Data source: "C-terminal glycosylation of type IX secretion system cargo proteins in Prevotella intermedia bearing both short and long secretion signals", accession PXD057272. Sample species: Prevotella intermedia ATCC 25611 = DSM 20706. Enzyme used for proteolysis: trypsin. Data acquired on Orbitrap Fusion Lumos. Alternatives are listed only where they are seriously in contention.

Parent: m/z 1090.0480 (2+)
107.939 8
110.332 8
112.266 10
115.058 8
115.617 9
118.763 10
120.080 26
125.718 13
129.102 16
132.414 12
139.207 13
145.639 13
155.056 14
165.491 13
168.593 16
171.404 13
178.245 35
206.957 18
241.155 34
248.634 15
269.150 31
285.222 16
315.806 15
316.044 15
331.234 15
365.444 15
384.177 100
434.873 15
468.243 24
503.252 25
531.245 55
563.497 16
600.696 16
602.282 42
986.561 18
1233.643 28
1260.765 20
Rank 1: [Delta:H(2)C(2)]-IEDFAFSDVQNLENVTIAK
Conf.: 40%
Not ruled out: none of these, 60%
Precursor neutral mass: 2178.081 Da
Peaks accounted for: 120.080: imm. F, 129.102: y1-H2O+, 241.155: a2+, 269.150: b2+, 331.234: y3+, 384.177: b3+, 503.252: a4+, 531.245: b4+, 602.282: b5+